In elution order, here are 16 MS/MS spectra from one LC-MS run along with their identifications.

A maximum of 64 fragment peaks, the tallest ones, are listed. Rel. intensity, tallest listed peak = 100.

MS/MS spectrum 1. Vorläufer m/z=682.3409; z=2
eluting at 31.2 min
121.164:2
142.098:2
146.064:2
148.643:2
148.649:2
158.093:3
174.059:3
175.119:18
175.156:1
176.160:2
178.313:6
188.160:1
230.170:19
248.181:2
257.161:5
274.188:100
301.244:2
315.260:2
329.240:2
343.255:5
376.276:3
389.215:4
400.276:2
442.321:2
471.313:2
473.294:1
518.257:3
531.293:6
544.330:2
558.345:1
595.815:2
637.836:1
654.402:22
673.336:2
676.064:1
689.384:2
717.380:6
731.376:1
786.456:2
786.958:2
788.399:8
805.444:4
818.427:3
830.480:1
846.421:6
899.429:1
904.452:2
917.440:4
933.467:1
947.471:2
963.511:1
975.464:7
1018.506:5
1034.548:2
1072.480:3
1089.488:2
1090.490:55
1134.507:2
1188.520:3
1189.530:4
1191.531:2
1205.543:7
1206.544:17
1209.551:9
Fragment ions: 175.12 (y1 +R), 274.19 (y2 +V), 389.22 (y3 +D), 518.26 (y4 +E), 531.29 (y7++ +GK(tmt)E), 595.82 (y8++ +E), 174.06 (b1 +(ac)-M), 717.38 (b4 +EGK(tmt)), 846.42 (b5 +E), 975.46 (b6 +E), 1090.49 (b7 +D), 158.09 (y1-NH3), 257.16 (y2-NH3), 1072.48 (b7-H2O), 146.06 (a1), 689.38 (a4), 818.43 (a5), 947.47 (a6), 673.34 (p-H2O++), 544.33 (int EGK(tmt)), 731.38 (int K(tmt)EED), 230.17 (tag ion)
Likeliest peptide: (ac)-MEGK(tmt)EEDVR - 0.99

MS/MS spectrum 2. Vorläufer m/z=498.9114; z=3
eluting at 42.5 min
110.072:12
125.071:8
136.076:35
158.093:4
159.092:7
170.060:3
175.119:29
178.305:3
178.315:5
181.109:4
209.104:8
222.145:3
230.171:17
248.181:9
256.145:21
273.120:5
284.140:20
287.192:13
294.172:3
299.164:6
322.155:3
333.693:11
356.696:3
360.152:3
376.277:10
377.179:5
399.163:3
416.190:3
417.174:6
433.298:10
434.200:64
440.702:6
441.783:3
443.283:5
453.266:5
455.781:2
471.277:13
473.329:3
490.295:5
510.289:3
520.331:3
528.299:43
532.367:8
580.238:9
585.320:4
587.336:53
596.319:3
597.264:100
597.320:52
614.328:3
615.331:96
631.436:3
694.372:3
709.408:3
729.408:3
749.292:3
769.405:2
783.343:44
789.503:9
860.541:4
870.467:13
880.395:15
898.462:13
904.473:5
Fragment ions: 175.12 (y1 +R), 377.18 (y3 +SD), 434.20 (y4 +G), 597.26 (y5 +Y), 783.34 (y6 +W), 880.40 (y7 +P), 440.70 (y7++), 287.19 (b1 +(tmt)-G), 471.28 (b3 +PS), 528.30 (b4 +G), 615.33 (b5 +S), 898.46 (b7 +PW), 158.09 (y1-NH3), 273.12 (y2-NH3), 360.15 (y3-NH3), 416.19 (y4-H2O), 417.17 (y4-NH3), 580.24 (y5-NH3), 453.27 (b3-H2O), 510.29 (b4-H2O), 597.32 (b5-H2O), 694.37 (b6-H2O), 443.28 (a3), 587.34 (a5), 870.47 (a7), 256.15 (int PW-CO), 284.14 (int PW), 136.08 (immonium Y), 159.09 (immonium W), 230.17 (tag ion)
Likeliest peptide: (tmt)-GPSGSPWYGSDR - 0.99

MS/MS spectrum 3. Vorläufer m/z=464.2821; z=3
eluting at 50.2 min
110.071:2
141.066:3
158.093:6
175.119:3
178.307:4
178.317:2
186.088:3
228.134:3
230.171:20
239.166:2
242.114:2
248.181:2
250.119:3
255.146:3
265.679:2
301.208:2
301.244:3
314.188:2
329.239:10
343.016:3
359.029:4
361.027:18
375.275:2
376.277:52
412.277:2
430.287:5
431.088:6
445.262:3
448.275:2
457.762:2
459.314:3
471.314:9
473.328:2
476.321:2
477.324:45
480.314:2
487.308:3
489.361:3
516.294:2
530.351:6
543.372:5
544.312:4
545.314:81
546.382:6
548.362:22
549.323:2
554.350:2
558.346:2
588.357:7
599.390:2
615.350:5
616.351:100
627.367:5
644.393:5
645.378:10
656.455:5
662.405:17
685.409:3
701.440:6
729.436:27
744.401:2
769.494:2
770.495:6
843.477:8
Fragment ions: 376.28 (y1 +K(tmt)), 477.32 (y2 +T), 239.17 (y2++), 548.36 (y3 +A), 662.41 (y4 +N), 329.24 (b1 +(tmt)-V), 430.29 (b2 +T), 545.31 (b3 +D), 616.35 (b4 +A), 729.44 (b5 +L), 843.48 (b6 +N), 459.31 (y2-H2O), 530.35 (y3-H2O), 265.68 (y3-H2O++), 644.39 (y4-H2O), 645.38 (y4-NH3), 412.28 (b2-H2O), 301.24 (a1), 588.36 (a4), 701.44 (a5), 158.09 (int NA-CO), 186.09 (int NA), 228.13 (int LN), 230.17 (tag ion)
Likeliest peptide: (tmt)-VTDALNATK(tmt) - 0.99

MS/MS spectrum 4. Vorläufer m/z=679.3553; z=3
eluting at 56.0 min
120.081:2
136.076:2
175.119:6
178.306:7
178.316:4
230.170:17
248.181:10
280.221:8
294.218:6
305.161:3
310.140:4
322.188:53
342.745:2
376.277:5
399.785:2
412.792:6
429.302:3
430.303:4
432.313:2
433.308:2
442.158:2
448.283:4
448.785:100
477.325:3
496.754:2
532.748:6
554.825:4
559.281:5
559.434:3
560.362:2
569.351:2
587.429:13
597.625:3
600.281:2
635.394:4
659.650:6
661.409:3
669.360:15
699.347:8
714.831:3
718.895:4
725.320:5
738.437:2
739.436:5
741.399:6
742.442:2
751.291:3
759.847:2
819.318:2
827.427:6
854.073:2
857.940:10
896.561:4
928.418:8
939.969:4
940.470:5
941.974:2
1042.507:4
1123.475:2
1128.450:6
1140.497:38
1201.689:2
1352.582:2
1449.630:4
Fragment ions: 175.12 (y1 +R), 322.19 (y2 +F), 600.28 (y4 +YD), 699.35 (y5 +V), 928.42 (y7 +ND), 1140.50 (y9 +PD), 1352.58 (y11 +PD), 1449.63 (y12 +P), 725.32 (y12++), 587.43 (b1 +(tmt)-K(tmt)), 294.22 (b1++), 342.75 (b2++ +P), 896.56 (b4 +PD), 448.79 (b4++), 554.83 (b6++ +PD), 669.36 (b8++ +ND), 718.90 (b9++ +V), 857.94 (b11++ +YD), 305.16 (y2-NH3), 1123.48 (y9-NH3), 559.43 (a1), 310.14 (int PPD), 442.16 (int DPDN), 120.08 (immonium F), 136.08 (immonium Y), 230.17 (tag ion)
Likeliest peptide: (tmt)-K(tmt)PPDPDNDVYDFR - 0.99

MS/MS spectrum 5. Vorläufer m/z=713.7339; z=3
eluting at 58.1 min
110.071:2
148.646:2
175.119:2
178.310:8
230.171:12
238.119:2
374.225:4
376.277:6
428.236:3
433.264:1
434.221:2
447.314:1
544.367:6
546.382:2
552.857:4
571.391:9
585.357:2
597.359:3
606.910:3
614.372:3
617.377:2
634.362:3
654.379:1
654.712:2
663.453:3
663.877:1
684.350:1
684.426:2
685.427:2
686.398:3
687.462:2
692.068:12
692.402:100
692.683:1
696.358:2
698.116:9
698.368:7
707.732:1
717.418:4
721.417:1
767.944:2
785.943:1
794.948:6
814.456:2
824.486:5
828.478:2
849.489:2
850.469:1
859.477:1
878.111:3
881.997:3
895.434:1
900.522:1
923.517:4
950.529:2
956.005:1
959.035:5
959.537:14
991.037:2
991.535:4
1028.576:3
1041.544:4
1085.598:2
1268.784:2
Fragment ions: 376.28 (y1 +K(tmt)), 634.36 (y3 +EE), 552.86 (y5++ +LK(tmt)), 617.38 (y6++ +E), 717.42 (y8++ +AE), 767.94 (y9++ +T), 824.49 (y10++ +L), 882.00 (y11++ +D), 428.24 (b2-CH4SO), 692.40 (p-CH4SO+++), 707.73 (p-H2O+++), 230.17 (tag ion)
Likeliest peptide: (tmt)-M(ox)DLTAEELK(tmt)EEK(tmt) - 0.90

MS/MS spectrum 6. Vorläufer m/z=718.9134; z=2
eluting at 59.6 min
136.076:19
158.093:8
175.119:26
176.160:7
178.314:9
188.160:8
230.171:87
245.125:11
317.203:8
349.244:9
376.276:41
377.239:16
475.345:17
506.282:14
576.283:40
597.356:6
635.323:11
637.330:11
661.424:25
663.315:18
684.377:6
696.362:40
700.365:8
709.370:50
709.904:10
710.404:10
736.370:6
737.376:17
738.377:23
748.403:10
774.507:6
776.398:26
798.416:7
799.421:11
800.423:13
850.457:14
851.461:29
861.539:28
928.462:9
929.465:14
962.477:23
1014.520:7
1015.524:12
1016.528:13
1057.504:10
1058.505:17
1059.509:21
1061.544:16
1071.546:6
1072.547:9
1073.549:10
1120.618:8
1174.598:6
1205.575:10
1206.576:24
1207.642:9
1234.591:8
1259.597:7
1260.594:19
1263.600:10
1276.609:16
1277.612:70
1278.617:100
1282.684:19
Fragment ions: 376.28 (y1 +K(tmt)), 475.35 (y2 +V), 661.42 (y3 +W), 774.51 (y4 +I), 861.54 (y5 +S), 1120.62 (y8 +SGD), 317.20 (b1 +(tmt)-S), 576.28 (b4 +SGD), 663.32 (b5 +S), 776.40 (b6 +I), 962.48 (b7 +W), 1061.54 (b8 +V), 635.32 (a5), 748.40 (a6), 709.90 (p-H2O++), 710.40 (p-NH3++), 230.17 (tag ion)
Likeliest peptide: (tmt)-SSGDSIWVK(tmt) - 0.99

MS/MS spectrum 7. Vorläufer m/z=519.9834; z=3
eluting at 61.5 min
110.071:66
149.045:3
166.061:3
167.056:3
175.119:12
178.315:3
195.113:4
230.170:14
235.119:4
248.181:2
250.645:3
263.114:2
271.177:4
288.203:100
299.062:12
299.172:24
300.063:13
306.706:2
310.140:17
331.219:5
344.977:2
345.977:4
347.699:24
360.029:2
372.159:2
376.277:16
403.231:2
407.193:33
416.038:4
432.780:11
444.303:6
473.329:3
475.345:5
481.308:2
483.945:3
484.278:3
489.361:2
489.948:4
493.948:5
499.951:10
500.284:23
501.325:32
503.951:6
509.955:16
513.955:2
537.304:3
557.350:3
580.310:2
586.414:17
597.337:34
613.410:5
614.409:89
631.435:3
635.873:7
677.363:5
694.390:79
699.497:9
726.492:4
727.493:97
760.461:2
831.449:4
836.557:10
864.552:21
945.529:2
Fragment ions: 175.12 (y1 +R), 288.20 (y2 +I), 403.23 (y3 +D), 500.28 (y4 +P), 250.65 (y4++), 597.34 (y5 +P), 299.17 (y5++), 694.39 (y6 +P), 347.70 (y6++), 831.45 (y7 +H), 331.22 (b1 +(tmt)-T), 444.30 (b2 +I), 501.33 (b3 +G), 614.41 (b4 +I), 727.49 (b5 +I), 864.55 (b6 +H), 432.78 (b6++), 481.31 (b7++ +P), 635.87 (b10++ +PPD), 271.18 (y2-NH3), 580.31 (y5-NH3), 677.36 (y6-NH3), 473.33 (a3), 586.41 (a4), 699.50 (a5), 836.56 (a6), 195.11 (int PP), 235.12 (int HP), 310.14 (int PPD), 407.19 (int PPPD), 110.07 (immonium H), 230.17 (tag ion)
Likeliest peptide: (tmt)-TIGIIHPPPDIR - 0.99

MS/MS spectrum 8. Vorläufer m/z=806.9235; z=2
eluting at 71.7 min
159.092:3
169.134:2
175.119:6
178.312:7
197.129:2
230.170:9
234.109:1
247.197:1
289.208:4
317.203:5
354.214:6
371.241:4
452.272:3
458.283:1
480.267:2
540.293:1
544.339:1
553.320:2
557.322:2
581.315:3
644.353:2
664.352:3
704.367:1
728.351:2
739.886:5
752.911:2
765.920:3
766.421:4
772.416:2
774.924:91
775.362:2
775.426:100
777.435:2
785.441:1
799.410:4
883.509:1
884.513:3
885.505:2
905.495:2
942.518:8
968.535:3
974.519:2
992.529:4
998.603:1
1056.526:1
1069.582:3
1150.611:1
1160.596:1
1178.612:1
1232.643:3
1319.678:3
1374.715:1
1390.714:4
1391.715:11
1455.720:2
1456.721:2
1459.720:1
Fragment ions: 175.12 (y1 +R), 371.24 (y3 +PV), 557.32 (y4 +W), 644.35 (y5 +S), 772.42 (y6 +Q), 885.51 (y7 +L), 317.20 (b1 +(tmt)-S), 480.27 (b2 +Y), 581.32 (b3 +T), 728.35 (b4 +M(ox)), 1056.53 (b7 +LQS), 354.21 (y3-NH3), 540.29 (y4-NH3), 968.54 (y8-CH4SO), 1069.58 (y9-CH4SO), 1232.64 (y10-CH4SO), 664.35 (b4-CH4SO), 777.44 (b5-CH4SO), 905.50 (b6-CH4SO), 992.53 (b7-CH4SO), 1178.61 (b8-CH4SO), 289.21 (a1), 452.27 (a2), 553.32 (a3), 774.92 (p-CH4SO++), 159.09 (immonium W), 230.17 (tag ion), 775.43 (p-CH4SO++ isotope)
Likeliest peptide: (tmt)-SYTM(ox)LQSWPVR - 0.90

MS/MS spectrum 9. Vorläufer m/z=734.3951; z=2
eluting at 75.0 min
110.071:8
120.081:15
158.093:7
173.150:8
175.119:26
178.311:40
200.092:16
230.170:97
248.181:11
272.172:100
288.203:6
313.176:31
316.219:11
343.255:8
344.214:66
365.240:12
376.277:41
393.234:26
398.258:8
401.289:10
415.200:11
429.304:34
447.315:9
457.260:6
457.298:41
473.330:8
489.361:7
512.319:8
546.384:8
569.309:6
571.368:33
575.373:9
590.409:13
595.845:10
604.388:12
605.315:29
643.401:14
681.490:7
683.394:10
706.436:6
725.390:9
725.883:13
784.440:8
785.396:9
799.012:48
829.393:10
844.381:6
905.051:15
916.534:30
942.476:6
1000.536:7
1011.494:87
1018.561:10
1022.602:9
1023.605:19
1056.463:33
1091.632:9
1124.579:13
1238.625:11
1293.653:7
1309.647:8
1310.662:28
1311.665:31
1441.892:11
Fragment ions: 175.12 (y1 +R), 785.40 (y7), 1011.49 (y9 +PE), 1124.58 (y10 +I), 344.21 (b1 +(tmt)-N), 457.30 (b2 +I), 683.39 (b4 +PE), 784.44 (b5 +T), 158.09 (y1-NH3), 1000.54 (b7-H2O), 316.22 (a1), 429.30 (a2), 725.39 (p-H2O++), 725.88 (p-NH3++), 120.08 (immonium F), 230.17 (tag ion)
Likeliest peptide: (tmt)-NIPETFSFAGR - 0.99

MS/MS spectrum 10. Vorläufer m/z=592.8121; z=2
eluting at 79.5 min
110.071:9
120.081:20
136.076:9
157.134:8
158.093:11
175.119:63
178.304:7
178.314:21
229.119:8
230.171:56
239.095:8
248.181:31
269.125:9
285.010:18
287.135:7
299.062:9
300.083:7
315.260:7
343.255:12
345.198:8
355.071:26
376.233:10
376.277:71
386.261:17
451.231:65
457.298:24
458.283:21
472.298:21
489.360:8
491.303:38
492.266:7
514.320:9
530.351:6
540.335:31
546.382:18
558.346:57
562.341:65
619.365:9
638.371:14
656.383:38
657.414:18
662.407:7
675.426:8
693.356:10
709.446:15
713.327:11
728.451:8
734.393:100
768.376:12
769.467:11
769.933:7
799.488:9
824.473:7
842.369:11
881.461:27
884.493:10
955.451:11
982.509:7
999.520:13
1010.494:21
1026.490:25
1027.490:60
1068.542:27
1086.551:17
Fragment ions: 175.12 (y1 +R), 451.23 (y3 +FE), 713.33 (y5 +FD), 842.37 (y6 +E), 343.26 (b1 +(tmt)-L), 472.30 (b2 +E), 619.37 (b3 +F), 734.39 (b4 +D), 881.46 (b5 +F), 158.09 (y1-NH3), 287.14 (y2-NH3), 315.26 (a1), 120.08 (immonium F), 230.17 (tag ion)
Likeliest peptide: (tmt)-LEFDFER - 0.99

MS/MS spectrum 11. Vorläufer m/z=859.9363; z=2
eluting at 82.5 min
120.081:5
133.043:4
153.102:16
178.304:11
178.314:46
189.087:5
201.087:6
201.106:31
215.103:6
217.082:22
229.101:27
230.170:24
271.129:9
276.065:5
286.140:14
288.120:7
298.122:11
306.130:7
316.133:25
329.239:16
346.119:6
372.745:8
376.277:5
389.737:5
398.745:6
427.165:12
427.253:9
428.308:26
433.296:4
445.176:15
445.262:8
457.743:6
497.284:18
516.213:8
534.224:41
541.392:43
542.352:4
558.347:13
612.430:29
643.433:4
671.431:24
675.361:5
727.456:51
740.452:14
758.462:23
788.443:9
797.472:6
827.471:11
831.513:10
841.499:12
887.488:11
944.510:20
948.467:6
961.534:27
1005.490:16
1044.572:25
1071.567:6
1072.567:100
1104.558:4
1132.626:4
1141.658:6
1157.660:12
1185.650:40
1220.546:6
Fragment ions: 306.13 (y3 +SEA), 534.22 (y5 +PM), 329.24 (b1 +(tmt)-V), 428.31 (b2 +V), 541.39 (b3 +I), 612.43 (b4 +A), 727.46 (b5 +D), 887.49 (b6 +C(cam)), 944.51 (b7 +G), 1072.57 (b8 +Q), 1185.65 (b9 +L), 201.09 (y2-H2O), 288.12 (y3-H2O), 516.21 (y5-H2O), 1044.57 (a8), 1157.66 (a9), 298.12 (int PMS-H2O), 316.13 (int PMS), 346.12 (int C(cam)GQ), 445.18 (int PMSE), 133.04 (immonium C(cam)), 230.17 (tag ion)
Likeliest peptide: (tmt)-VVIADC(cam)GQLPMSEA - 0.99

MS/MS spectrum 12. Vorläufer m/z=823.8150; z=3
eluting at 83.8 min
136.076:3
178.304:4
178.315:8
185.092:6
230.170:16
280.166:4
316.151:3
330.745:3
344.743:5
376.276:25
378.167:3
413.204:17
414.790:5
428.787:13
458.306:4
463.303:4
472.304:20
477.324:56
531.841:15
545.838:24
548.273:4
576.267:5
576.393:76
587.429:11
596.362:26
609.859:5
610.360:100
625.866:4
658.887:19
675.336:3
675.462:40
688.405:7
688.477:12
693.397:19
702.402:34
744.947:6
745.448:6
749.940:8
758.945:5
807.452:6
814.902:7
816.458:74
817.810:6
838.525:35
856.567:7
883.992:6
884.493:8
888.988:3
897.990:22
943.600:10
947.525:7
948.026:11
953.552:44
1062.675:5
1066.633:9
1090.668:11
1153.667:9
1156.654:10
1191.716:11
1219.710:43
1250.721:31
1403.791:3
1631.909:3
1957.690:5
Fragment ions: 376.28 (y1 +K(tmt)), 477.32 (y2 +T), 576.39 (y3 +V), 675.46 (y4 +V), 838.53 (y5 +Y), 953.55 (y6 +D), 1066.63 (y7 +I), 1153.67 (y8 +S), 1250.72 (y9 +P), 625.87 (y9++), 587.43 (b1 +(tmt)-K(tmt)), 688.48 (b2 +T), 344.74 (b2++), 856.57 (b4 +PA), 428.79 (b4++), 943.60 (b5 +S), 472.30 (b5++), 1090.67 (b6 +F), 545.84 (b6++), 1219.71 (b7 +E), 610.36 (b7++), 658.89 (b8++ +P), 1403.79 (b9 +S), 702.40 (b9++), 758.95 (b10++ +I), 1631.91 (b11 +D), 816.46 (b11++), 897.99 (b12++ +Y), 947.53 (b13++ +V), 463.30 (b5-H2O++), 693.40 (b9-H2O++), 749.94 (b10-H2O++), 807.45 (b11-H2O++), 888.99 (b12-H2O++), 1062.68 (a6), 1191.72 (a7), 817.81 (p-H2O+++), 185.09 (int PS), 316.15 (int SID), 378.17 (int DYV), 413.20 (int PSID), 576.27 (int PSIDY), 675.34 (int PSIDYV), 136.08 (immonium Y), 230.17 (tag ion), 948.03 (b13++ isotope)
Likeliest peptide: (tmt)-K(tmt)TPASFEPSIDYVVTK(tmt) - 0.99

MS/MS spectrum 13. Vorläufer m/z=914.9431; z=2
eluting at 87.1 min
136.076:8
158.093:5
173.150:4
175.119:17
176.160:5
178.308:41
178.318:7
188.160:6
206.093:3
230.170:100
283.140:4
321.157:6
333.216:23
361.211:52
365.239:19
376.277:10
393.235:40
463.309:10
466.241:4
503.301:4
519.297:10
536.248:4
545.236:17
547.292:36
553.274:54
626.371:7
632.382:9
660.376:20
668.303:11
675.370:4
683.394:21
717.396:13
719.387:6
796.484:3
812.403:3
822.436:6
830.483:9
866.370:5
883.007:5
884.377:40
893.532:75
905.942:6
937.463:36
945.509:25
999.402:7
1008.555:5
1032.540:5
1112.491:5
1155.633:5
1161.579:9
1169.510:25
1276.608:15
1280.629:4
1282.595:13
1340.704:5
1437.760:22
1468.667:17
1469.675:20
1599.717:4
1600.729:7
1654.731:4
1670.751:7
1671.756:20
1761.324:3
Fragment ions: 175.12 (y1 +R), 466.24 (y3 +QY), 553.27 (y4 +S), 668.30 (y5 +D), 884.38 (y7 +SE), 999.40 (y8 +D), 1112.49 (y9 +L), 1169.51 (y10 +G), 1282.60 (y11 +L), 1468.67 (y12 +W), 361.21 (b1 +(tmt)-M), 547.29 (b2 +W), 660.38 (b3 +L), 717.40 (b4 +G), 830.48 (b5 +L), 945.51 (b6 +D), 1032.54 (b7 +S), 1161.58 (b8 +E), 1276.61 (b9 +D), 158.09 (y1-NH3), 321.16 (y2-NH3), 536.25 (y4-NH3), 866.37 (y7-H2O), 333.22 (a1), 519.30 (a2), 632.38 (a3), 905.94 (p-H2O++), 136.08 (immonium Y), 230.17 (tag ion), 1469.68 (y12 isotope)
Likeliest peptide: (tmt)-MWLGLDSEDSQYR - 0.99
Probable second peptide in the scan: (tmt)-YPGGAFDPLGYSK(tmt) (2+), giving 376.28 (y1), 463.31 (y2), 626.37 (y3), 675.37 (b5), 683.39 (y4), 796.48 (y5), 822.44 (b6), 893.53 (y6), 937.46 (b7), 1008.56 (y7), 1155.63 (y8), 1340.70 (y11), 1437.76 (y12)

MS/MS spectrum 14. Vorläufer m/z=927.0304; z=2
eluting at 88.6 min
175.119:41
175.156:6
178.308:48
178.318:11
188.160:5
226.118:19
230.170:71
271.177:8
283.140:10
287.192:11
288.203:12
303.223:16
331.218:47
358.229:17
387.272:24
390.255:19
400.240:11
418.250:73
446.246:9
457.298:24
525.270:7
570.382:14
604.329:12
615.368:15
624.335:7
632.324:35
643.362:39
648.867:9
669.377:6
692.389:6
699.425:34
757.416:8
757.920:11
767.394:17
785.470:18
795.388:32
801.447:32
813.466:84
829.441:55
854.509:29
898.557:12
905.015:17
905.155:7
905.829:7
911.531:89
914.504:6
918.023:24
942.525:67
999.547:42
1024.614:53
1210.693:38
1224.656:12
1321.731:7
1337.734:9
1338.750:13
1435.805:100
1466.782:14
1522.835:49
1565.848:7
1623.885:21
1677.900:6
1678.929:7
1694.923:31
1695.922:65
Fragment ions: 175.12 (y1 +R), 288.20 (y2 +I), 387.27 (y3 +V), 854.51 (y7), 911.53 (y8 +G), 1024.61 (y9 +L), 1210.69 (y10 +W), 1338.75 (y11 +Q), 1435.81 (y12 +P), 1522.84 (y13 +S), 331.22 (b1 +(tmt)-T), 418.25 (b2 +S), 643.36 (b4 +PQ), 829.44 (b5 +W), 942.53 (b6 +L), 999.55 (b7 +G), 1224.66 (b9 +PQ), 1337.73 (b10 +I), 1466.78 (b11 +E), 1565.85 (b12 +V), 1678.93 (b13 +I), 271.18 (y2-NH3), 1321.73 (y11-NH3), 400.24 (b2-H2O), 303.22 (a1), 390.26 (a2), 615.37 (a4), 801.45 (a5), 918.02 (p-H2O++), 226.12 (int PQ), 283.14 (int GPQ), 230.17 (tag ion)
Likeliest peptide: (tmt)-TSPQWLGPQIEVIR - 0.99

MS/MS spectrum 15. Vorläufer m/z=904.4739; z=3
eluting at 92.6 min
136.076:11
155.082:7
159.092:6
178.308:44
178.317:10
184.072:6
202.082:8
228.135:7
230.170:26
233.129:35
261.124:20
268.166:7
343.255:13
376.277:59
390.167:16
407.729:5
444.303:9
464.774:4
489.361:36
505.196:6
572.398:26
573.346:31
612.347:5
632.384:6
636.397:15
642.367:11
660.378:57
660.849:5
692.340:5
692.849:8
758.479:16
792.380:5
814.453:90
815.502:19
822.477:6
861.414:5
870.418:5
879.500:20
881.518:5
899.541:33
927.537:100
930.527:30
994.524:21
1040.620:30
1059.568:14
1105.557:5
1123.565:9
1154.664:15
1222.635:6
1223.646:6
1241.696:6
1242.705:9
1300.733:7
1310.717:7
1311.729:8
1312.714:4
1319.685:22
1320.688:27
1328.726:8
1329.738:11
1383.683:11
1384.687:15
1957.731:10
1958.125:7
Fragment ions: 376.28 (y1 +K(tmt)), 489.36 (y2 +I), 636.40 (y3 +M(ox)), 822.48 (y4 +W), 879.50 (y5 +G), 994.52 (y6 +D), 1123.57 (y7 +E), 1383.68 (y9 +PY), 692.34 (y9++), 343.26 (b1 +(tmt)-L), 444.30 (b2 +T), 573.35 (b3 +E), 660.38 (b4 +S), 814.45 (b6 +PG), 927.54 (b7 +L), 1040.62 (b8 +I), 1154.66 (b9 +N), 1241.70 (b10 +S), 1328.73 (b11 +S), 572.40 (y3-CH4SO), 758.48 (y4-CH4SO), 815.50 (y5-CH4SO), 930.53 (y6-CH4SO), 1059.57 (y7-CH4SO), 1105.56 (y7-H2O), 1222.64 (y8-CH4SO), 1319.69 (y9-CH4SO), 642.37 (b4-H2O), 1310.72 (b11-H2O), 632.38 (a4), 899.54 (a7), 1300.73 (a11), 155.08 (int PG), 184.07 (int NS-H2O), 202.08 (int NS), 228.14 (int IN), 233.13 (int PY-CO), 261.12 (int PY), 268.17 (int PGL), 390.17 (int PYE), 505.20 (int PYED), 136.08 (immonium Y), 159.09 (immonium W), 230.17 (tag ion), 1223.65 (y8-CH4SO isotope), 1242.71 (b10 isotope), 1311.73 (b11-H2O isotope), 1320.69 (y9-CH4SO isotope), 1329.74 (b11 isotope), 1384.69 (y9 isotope)
Likeliest peptide: (tmt)-LTESPGLINSSPYEDGWM(ox)IK(tmt) - 0.99

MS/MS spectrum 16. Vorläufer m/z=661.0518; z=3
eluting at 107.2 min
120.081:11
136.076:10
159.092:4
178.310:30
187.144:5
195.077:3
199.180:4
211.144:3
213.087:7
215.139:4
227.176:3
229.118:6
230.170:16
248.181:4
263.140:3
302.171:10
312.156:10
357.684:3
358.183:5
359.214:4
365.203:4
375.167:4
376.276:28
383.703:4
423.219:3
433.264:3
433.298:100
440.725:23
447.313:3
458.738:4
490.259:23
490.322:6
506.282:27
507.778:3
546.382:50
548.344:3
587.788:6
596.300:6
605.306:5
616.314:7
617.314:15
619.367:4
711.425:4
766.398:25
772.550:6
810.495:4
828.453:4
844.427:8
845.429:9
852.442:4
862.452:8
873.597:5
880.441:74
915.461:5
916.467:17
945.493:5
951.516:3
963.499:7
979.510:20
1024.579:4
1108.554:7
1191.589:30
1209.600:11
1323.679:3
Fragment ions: 376.28 (y1 +K(tmt)), 433.30 (y2 +G), 546.38 (y3 +L), 772.55 (y5 +II), 873.60 (y6 +T), 359.21 (b1 +(tmt)-E), 506.28 (b2 +F), 766.40 (b4 +PY), 880.44 (b5 +N), 979.51 (b6 +V), 1108.55 (b7 +E), 1209.60 (b8 +T), 1191.59 (b8-H2O), 852.44 (a5), 951.52 (a6), 187.14 (int TI-CO), 199.18 (int II-CO), 215.14 (int TI), 227.18 (int II), 229.12 (int VE), 375.17 (int PYN), 120.08 (immonium F), 136.08 (immonium Y), 230.17 (tag ion)
Likeliest peptide: (tmt)-EFPYNVETIILGK(tmt) - 0.99

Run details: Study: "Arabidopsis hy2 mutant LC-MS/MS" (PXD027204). Sample organism: Arabidopsis thaliana. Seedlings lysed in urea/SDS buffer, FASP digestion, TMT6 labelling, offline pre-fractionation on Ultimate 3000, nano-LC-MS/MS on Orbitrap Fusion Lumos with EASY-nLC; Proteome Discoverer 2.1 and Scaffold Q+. The sample: strain: Col-4; material: seedlings; genotype: wild type; medium: half-strength Murashige and Skoog, 1% sucrose, agar; fraction: 5. Protease for the digest: trypsin. Instrument = Orbitrap Fusion Lumos; fragmentation = HCD.